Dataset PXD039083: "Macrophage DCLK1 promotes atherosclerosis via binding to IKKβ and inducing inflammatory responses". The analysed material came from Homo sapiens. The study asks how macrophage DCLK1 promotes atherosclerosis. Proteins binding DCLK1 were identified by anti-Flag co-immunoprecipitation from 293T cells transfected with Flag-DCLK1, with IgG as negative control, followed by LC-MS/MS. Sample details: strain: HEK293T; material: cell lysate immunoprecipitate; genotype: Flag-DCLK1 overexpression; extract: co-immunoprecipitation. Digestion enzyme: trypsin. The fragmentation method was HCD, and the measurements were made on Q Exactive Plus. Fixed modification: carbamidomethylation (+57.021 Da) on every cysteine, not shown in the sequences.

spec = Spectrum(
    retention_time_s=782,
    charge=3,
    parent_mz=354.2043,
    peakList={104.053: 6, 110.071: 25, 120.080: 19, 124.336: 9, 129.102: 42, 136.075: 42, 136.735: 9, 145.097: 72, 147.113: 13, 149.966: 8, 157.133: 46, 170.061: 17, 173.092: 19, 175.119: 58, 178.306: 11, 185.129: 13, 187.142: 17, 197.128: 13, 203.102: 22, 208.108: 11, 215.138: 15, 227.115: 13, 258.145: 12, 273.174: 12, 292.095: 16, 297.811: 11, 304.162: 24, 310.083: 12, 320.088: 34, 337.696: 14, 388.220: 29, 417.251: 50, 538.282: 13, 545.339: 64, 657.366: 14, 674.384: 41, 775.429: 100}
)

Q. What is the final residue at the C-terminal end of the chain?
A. Arginine, R.

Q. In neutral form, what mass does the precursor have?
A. Applying (m/z − 1.00728) × 3 yields 1059.591 Da.

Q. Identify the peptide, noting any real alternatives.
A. TAITEKLER
Probability correct: 99%

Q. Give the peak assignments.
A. 145.097 [a2+], 157.133 [internal AI-CO], 173.092 [b2+], 175.119 [y1+], 185.129 [internal AI], 187.142 [internal IT-CO], 197.128 [internal IT-H2O], 215.138 [internal IT], 258.145 [internal EK], 273.174 [y4++], 304.162 [y2+], 337.696 [y5++], 388.220 [y6++], 417.251 [y3+], 545.339 [y4+], 674.384 [y5+], 775.429 [y6+]

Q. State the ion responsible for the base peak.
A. The peak at m/z 775.429 is y6+: the last 6 residues (TEKLER), charge 1+.